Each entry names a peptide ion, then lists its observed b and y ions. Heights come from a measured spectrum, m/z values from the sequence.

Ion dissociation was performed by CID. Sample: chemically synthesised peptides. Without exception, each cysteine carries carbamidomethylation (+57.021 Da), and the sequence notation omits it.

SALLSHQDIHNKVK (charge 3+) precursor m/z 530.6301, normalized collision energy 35
    159.0764=29 "b2"
    246.1812=12 "y2"
    272.1605=165 "b3"
    305.1714=5 "b6 2+"
    313.1927=72 "y5 2+"
    369.7347=532 "y6 2+"
    374.2762=10 "y3"
    385.2445=43 "b4"
    426.7141=16 "b8 2+"
    427.2481=35 "y7 2+"
    472.2766=330 "b5"
    483.2562=22 "b9 2+"
    488.3191=81 "y4"
    491.2774=50 "y8 2+"
    551.7856=45 "b10 2+"
    559.8069=109 "y9 2+"
    603.3229=843 "y10 2+"
    608.8071=21 "b11 2+"
    609.3355=23 "b6"
    625.3780=67 "y5"
    659.8649=950 "y11 2+"
    672.8546=35 "b12 2+"
    716.4070=1000 "y12 2+"
    722.3888=174 "b13 2+"
    737.3940=12 "b7"
    738.4621=22 "y6"
    751.9255=54 "y13 2+"
    852.4210=360 "b8"
    853.4890=141 "y7"
    965.5051=34 "b9"
    981.5476=5 "y8"
    1102.5640=2 "b10"
    1118.6066=1 "y9"

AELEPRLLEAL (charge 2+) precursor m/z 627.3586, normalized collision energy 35
    201.0870=87 "b2"
    203.1390=66 "y2"
    314.1711=141 "b3"
    332.1816=54 "y3"
    348.6874=1 "b6 2+"
    405.2294=5 "b7 2+"
    406.2554=17 "y7 2+"
    443.2137=290 "b4"
    445.2657=19 "y4"
    461.7715=61 "b8 2+"
    526.2928=182 "b9 2+"
    527.3188=309 "y9 2+"
    540.2664=21 "b5"
    558.3497=13 "y5"
    561.8113=1000 "b10 2+"
    591.8401=16 "y10 2+"
    696.3675=20 "b6"
    714.4509=14 "y6"
    809.4516=60 "b7"
    811.5036=737 "y7"
    922.5356=243 "b8"
    940.5462=168 "y8"
    1051.5782=237 "b9"
    1053.6302=156 "y9"
    1122.6154=74 "b10"

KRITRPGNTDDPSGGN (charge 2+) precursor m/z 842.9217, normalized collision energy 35
    334.1357=6 "y4"
    431.1885=302 "y5"
    546.2155=74 "y6"
    570.3176=374 "b10 2+"
    593.7578=12 "y12 2+"
    627.8311=1000 "b11 2+"
    655.4362=59 "b5"
    661.2424=27 "y7"
    719.8735=21 "b13 2+"
    748.3842=63 "b14 2+"
    776.8950=124 "b15 2+"
    778.8742=36 "y15 2+"
    809.5104=5 "b7"
    923.5533=6 "b8"
    1030.4072=54 "y11"
    1139.6279=158 "b10"
    1254.6549=327 "b11"
    1400.6400=19 "y14"

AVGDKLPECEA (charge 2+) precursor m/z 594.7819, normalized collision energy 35
    171.1128=37 "b2"
    219.0975=30 "y2"
    228.1343=18 "b3"
    236.1317=1 "b5 2+"
    341.2001=3 "b7 2+"
    343.1612=86 "b4"
    379.1282=180 "y3"
    405.7214=6 "b8 2+"
    471.2562=239 "b5"
    481.2184=4 "y8 2+"
    485.7368=65 "b9 2+"
    508.1708=28 "y4"
    509.7291=197 "y9 2+"
    550.2581=779 "b10 2+"
    559.2634=73 "y10 2+"
    584.3402=1000 "b6"
    605.2236=891 "y5"
    681.3930=44 "b7"
    718.3076=222 "y6"
    810.4356=236 "b8"
    846.4026=94 "y7"
    961.4295=43 "y8"
    970.4662=237 "b9"
    1018.4510=842 "y9"
    1099.5088=5 "b10"
    1117.5194=1 "y10"

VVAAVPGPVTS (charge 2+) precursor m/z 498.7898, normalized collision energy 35
    199.1441=12 "b2"
    207.0975=23 "y2"
    270.1812=26 "b3"
    306.1660=2 "y3"
    341.2183=96 "b4"
    403.2187=3 "y4"
    440.2867=735 "b5"
    460.2402=14 "y5"
    537.3395=10 "b6"
    557.2930=1000 "y6"
    594.3610=4 "b7"
    656.3614=54 "y7"
    691.4138=2 "b8"
    727.3985=28 "y8"
    790.4822=57 "b9"
    798.4356=14 "y9"
    891.5298=33 "b10"
    897.5040=3 "y10"

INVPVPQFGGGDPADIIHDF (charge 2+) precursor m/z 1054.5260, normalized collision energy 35
    327.2027=20 "b3"
    418.1721=57 "y3"
    424.2554=40 "b4"
    523.3239=140 "b5"
    531.2562=30 "y4"
    550.2563=1 "y10 2+"
    620.3766=3 "b6"
    644.3402=47 "y5"
    680.8120=1 "y13 2+"
    744.8413=1 "y14 2+"
    748.4352=26 "b7"
    759.3672=29 "y6"
    793.3677=687 "y15 2+"
    830.4043=4 "y7"
    842.9019=7 "y16 2+"
    891.4283=1000 "y17 2+"
    895.5036=55 "b8"
    914.4730=35 "b18 2+"
    927.4570=301 "y8"
    940.9625=371 "y18 2+"
    952.5251=18 "b9"
    971.9865=47 "b19 2+"
    997.9839=12 "y19 2+"
    1009.5466=13 "b10"
    1042.4840=8 "y9"
    1066.5680=5 "b11"
    1099.5055=24 "y10"
    1156.5270=40 "y11"
    1181.5950=101 "b12"
    1213.5483=142 "y12"
    1278.6477=1 "b13"
    1349.6848=17 "b14"
    1360.6168=98 "y13"
    1464.7118=28 "b15"
    1488.6754=4 "y14"
    1577.7958=18 "b16"
    1585.7281=573 "y15"
    1684.7965=13 "y16"
    1690.8799=21 "b17"
    1781.8494=89 "y17"
    1827.9388=1 "b18"
    1880.9177=3 "y18"

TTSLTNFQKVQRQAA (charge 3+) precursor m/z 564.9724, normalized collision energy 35
    161.0921=1 "y2"
    203.1026=56 "b2"
    287.1588=1 "y5 2+"
    289.1506=1 "y3"
    290.1347=2 "b3"
    336.6930=2 "y6 2+"
    400.7405=17 "y7 2+"
    403.2187=5 "b4"
    445.2518=7 "y4"
    464.7698=9 "y8 2+"
    504.2664=6 "b5"
    511.2693=8 "b9 2+"
    538.3040=54 "y9 2+"
    573.3104=15 "y5"
    595.3254=44 "y10 2+"
    618.3093=3 "b6"
    624.8328=3 "b11 2+"
    645.8493=88 "y11 2+"
    672.3787=6 "y6"
    702.8834=102 "b12 2+"
    745.9073=1000 "y13 2+"
    765.3777=2 "b7"
    766.9126=12 "b13 2+"
    796.4312=26 "y14 2+"
    800.4737=2 "y7"
    802.4312=10 "b14 2+"
    893.4363=2 "b8"
    928.5323=1 "y8"
    1021.5313=1 "b9"
    1120.5997=1 "b10"

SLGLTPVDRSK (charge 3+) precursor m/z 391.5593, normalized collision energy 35
    117.5761=1 "y2 2+"
    147.1128=1 "y1"
    195.6266=1 "y3 2+"
    201.1234=110 "b2"
    234.1448=1 "y2"
    253.1401=1 "y4 2+"
    258.1448=6 "b3"
    302.6743=1 "y5 2+"
    351.2007=10 "y6 2+"
    371.2289=6 "b4"
    390.2459=1 "y3"
    401.7245=22 "y7 2+"
    458.2665=21 "y8 2+"
    472.2766=1 "b5"
    486.7773=1000 "y9 2+"
    505.2729=3 "y4"
    513.7825=1 "b10 2+"
    543.3193=12 "y10 2+"
    569.3293=1 "b6"
    604.3413=1 "y5"
    668.3978=1 "b7"
    701.3940=5 "y6"
    783.4247=1 "b8"
    802.4418=1 "y7"